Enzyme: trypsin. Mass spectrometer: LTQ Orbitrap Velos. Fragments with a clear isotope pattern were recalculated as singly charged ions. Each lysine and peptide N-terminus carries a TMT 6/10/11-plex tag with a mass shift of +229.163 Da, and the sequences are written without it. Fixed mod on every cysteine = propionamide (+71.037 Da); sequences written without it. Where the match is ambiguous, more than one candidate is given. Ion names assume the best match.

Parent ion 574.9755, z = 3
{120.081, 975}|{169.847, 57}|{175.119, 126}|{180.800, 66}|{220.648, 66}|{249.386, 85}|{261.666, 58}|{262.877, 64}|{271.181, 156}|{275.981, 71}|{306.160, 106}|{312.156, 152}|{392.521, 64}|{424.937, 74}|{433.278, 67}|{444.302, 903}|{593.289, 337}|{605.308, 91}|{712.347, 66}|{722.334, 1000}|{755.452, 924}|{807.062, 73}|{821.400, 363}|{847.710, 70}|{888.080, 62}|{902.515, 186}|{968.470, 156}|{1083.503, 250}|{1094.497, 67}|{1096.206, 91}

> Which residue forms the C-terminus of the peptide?
R = arginine.

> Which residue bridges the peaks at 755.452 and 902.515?
For a gap of 147.063, the match is phenylalanine (F), with residue mass 147.068.

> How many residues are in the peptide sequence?
12 residues in total.

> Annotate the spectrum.
175.119,y1+
306.160,y2+
593.289,y4+
722.334,y5+
821.400,y6+
968.470,y7+
1083.503,y8+
444.302,b2+
755.452,b5+
902.515,b6+
312.156,int. PVD
120.081,imm. F

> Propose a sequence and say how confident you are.
TLPVDFVECLMR
P(correct): 99%

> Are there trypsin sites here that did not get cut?
No, none.